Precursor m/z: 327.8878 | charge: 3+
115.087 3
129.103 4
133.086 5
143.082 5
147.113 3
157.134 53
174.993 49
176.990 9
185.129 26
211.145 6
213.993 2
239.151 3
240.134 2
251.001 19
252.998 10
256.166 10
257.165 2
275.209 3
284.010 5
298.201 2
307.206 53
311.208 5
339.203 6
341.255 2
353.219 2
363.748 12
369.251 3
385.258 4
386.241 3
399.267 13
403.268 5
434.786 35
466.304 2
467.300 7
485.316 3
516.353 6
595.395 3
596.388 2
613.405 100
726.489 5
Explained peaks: 147.113 = y1; 275.209 = y2; 403.268 = y3; 516.353 = y4; 613.405 = y5; 307.206 = y5 2+; 726.489 = y6; 363.748 = y6 2+; 399.267 = y7 2+; 434.786 = y8 2+; 185.129 = b2; 256.166 = b3; 369.251 = b4; 466.304 = b5; 129.103 = y1-H2O; 385.258 = y3-H2O; 386.241 = y3-NH3; 157.134 = a2; 341.255 = a4; 115.087 = AA-CO internal; 143.082 = AA internal; 211.145 = IP internal; 339.203 = PLQ internal; 353.219 = AAIP internal; 467.300 = PLQK internal
Best hit: LAAIPLQKK [0.99]
Chemical formula: C46H84N12O11 | Theoretical neutral mass: 980.6383 Da | From protein: Grainyhead-like protein 2 homolog (GRHL2, Q6ISB3) | Position in protein: 454-462 | Taxon: Homo sapiens | Order not fixed by the main ion series: none

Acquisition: The origin of the sample is Homo sapiens. Digestion of the proteins employed trypsin. Fragmentation: HCD.